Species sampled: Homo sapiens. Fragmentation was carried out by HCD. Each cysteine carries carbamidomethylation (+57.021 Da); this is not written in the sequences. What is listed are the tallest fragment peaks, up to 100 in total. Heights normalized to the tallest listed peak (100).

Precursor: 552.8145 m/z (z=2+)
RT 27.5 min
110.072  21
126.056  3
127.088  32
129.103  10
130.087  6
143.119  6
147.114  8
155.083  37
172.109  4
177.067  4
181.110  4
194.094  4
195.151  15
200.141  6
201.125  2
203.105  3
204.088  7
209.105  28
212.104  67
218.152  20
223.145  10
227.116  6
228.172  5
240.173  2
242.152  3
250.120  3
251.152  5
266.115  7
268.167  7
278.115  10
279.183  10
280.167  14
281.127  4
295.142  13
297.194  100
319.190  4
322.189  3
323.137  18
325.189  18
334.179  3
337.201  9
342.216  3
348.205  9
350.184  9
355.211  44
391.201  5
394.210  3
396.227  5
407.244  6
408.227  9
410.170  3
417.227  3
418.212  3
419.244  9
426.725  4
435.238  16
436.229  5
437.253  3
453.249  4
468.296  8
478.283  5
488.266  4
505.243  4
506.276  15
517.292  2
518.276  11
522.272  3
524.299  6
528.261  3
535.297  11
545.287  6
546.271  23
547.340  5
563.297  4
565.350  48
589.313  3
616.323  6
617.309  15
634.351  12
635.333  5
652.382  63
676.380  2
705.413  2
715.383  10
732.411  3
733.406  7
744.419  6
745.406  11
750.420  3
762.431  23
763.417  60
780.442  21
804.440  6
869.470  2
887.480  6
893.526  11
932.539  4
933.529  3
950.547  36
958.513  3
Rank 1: GPGLQSPLHAK
Chance of being right: 99%
Mods: none
Formula: C49H81N15O14
Calculated monoisotopic mass: 1103.6087 Da
Precursor error: +5.2 ppm
Cleavages seen: 9 of 10
Observed mass: 1103.614 Da
Ions assigned: 297.194 a4+; 212.104 b3+; 652.382 y6+; 763.417 y7-NH3+; 565.350 y5+; 355.211 y3+; 155.083 b2+; 950.547 y9+; 127.088 a2+; 209.105 internal HA; 762.431 y7-H2O+; 110.072 H immonium; 780.442 y7+; 218.152 y2+; 325.189 b4+; 435.238 b5-H2O+; 893.526 y8+; 129.103 y1-H2O+; 337.201 y3-H2O+; 348.205 internal PLH; 419.244 internal PLHA; 147.114 y1+; 468.296 y4+; 268.167 internal PGL; 200.141 y2-H2O+; 887.480 b9+; 130.087 y1-NH3+; 396.227 internal PGLQ; 251.152 internal LH; 932.539 y9-H2O+; 453.249 b5+; 181.110 internal HA-CO; 194.094 b3-H2O+; 242.152 internal LQ; 933.529 y9-NH3+; 958.513 b10+; 750.420 b8+; 732.411 b8-H2O+; 522.272 b6-H2O+; 322.189 internal LHA; 869.470 b9-H2O+; 201.125 y2-NH3+